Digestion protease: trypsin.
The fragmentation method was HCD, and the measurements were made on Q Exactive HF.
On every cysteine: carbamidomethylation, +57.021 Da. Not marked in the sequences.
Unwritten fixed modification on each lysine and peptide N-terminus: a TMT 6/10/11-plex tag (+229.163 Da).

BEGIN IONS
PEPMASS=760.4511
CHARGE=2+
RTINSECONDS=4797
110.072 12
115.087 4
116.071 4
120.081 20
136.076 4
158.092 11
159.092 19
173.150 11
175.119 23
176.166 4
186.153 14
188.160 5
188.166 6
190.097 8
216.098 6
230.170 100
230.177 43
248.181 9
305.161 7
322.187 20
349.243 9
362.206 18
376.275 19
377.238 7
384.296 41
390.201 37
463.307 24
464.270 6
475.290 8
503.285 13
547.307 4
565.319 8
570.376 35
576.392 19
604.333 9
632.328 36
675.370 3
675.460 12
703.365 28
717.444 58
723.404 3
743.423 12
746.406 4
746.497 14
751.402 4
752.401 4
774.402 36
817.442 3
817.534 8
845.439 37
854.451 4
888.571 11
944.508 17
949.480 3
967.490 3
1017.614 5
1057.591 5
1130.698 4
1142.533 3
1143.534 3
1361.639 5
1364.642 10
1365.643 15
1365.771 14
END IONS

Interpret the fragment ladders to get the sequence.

Precursor m/z 760.4511, charge 2+, neutral mass 1518.888 Da.

Series: y; read from: C-terminus; start: water plus a proton (19.018):
y1 376.275: +357.257 = K(+229.16)
y2 463.307: +87.032 = S
y3 576.392: +113.085 = L/I
y4 675.460: +99.068 = V
y5 746.497: +71.037 = A
y6 817.534: +71.037 = A
y7 888.571: +71.037 = A
y8 1017.614: +129.043 = E
y9 1130.698: +113.084 = L/I
From: last y ion; to: whole peptide (MH+); difference: 389.20 = C(+57.02) with the terminal +229.16

b ladder, read from the N-terminal end, beginning with a proton (1.007):
b1 390.201: +389.194 = C(+57.02) with the terminal +229.16
b2 503.285: +113.084 = L/I
b3 632.328: +129.043 = E
b4 703.365: +71.037 = A
b5 774.402: +71.037 = A
b6 845.439: +71.037 = A
b7 944.508: +99.069 = V
b8 1057.591: +113.083 = L/I
Beyond the last b ion, up to the whole peptide (MH+, less water): 444.29 = maybe K(+229.16) + S; order not shown

CLEAAAVLSK, calculated mass 1518.885 Da, is the peptide that was matched. The ladders do not distinguish L from I.

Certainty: 99%
Peak annotations: tag ion (230.170); a1 (362.206); y1 (376.275); b1 (390.201); y2 (463.307); a2 (475.290); b2 (503.285); y3 (576.392); a3 (604.333); b3 (632.328); a4 (675.370); y4 (675.460); b4 (703.365); a5 (746.406); y5 (746.497); b5 (774.402); a6 (817.442); y6 (817.534); b6 (845.439); y7 (888.571); b7 (944.508); y8 (1017.614); b8 (1057.591); y9 (1130.698)